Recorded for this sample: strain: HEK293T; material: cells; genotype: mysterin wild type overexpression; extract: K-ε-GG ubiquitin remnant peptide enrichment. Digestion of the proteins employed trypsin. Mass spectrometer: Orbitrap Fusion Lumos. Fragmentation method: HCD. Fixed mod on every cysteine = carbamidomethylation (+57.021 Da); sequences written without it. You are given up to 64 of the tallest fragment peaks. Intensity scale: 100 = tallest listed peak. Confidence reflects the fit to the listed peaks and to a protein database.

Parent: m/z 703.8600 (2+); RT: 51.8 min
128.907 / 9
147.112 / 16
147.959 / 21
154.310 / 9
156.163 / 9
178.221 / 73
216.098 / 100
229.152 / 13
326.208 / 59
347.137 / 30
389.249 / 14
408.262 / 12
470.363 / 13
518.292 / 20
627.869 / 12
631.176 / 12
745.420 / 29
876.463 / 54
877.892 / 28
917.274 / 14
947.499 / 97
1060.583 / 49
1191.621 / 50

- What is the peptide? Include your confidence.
  SQMLAMNIEK[+114.0429]K (98%)

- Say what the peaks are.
  147.11  y_1
216.10  b_2
347.14  b_3
389.25  y_2
518.29  y_3
745.42  y_5
876.46  y_6
947.50  y_7
1060.58  y_8
1191.62  y_9

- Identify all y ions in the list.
  y1, y2, y3, y5, y6, y7, y8 and y9.